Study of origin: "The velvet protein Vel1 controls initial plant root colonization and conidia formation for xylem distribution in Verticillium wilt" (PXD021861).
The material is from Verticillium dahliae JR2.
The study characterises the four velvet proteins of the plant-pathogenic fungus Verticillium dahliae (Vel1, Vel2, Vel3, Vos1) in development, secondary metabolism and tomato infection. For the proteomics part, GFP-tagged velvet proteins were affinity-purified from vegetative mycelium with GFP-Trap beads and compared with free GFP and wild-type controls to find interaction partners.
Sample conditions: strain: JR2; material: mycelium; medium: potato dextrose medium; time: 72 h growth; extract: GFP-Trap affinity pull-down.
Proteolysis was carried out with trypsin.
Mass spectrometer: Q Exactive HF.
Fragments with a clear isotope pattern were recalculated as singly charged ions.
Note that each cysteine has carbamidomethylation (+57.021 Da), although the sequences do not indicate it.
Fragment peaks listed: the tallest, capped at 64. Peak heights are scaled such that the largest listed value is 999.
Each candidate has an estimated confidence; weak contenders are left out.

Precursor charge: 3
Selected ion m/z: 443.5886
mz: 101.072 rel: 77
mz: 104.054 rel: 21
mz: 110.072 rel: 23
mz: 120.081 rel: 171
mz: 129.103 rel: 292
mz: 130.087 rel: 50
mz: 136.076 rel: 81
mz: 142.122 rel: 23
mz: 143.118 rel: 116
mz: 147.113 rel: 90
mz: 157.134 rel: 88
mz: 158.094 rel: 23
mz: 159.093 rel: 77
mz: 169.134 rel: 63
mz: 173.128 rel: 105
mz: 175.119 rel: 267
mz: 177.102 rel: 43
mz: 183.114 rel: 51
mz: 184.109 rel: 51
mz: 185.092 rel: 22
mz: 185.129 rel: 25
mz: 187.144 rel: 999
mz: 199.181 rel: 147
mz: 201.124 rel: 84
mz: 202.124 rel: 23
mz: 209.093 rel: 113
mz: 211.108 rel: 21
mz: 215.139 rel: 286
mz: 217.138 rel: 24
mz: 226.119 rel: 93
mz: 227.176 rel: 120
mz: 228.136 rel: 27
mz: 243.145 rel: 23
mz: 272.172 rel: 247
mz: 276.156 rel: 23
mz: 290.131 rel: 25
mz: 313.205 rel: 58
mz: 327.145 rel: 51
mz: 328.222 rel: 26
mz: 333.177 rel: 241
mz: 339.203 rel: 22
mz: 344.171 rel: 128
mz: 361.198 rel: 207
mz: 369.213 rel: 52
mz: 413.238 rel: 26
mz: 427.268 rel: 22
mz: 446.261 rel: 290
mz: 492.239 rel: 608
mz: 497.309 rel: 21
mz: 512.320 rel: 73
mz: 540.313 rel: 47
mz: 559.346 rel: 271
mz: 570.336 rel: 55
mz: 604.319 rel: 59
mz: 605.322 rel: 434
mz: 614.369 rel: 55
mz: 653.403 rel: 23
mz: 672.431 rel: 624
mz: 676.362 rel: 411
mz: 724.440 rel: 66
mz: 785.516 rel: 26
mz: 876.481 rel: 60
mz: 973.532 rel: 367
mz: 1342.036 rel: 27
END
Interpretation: LNKPSIALMWR
Confidence in the match: 0.99
Modifications: none; Molecular formula: C61H101N17O14S; Theoretical neutral mass: 1327.7435 Da; Share of listed intensity explained: 35%; Cleavages seen: 9 of 10; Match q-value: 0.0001; Observed mass: 1327.744 Da; Order taken from the database: L1-N2
Peak labels: 104.054 immonium M, 158.094 y1-NH3, 159.093 immonium W, 175.119 y1, 211.108 b2-NH3, 228.136 b2, 339.203 b3-NH3, 344.171 y2-NH3, 361.198 y2, 369.213 PSIA internal, 492.239 y3, 512.320 a5, 540.313 b5, 605.322 y4, 653.403 b6, 676.362 y5, 724.440 b7, 876.481 y7, 973.532 y8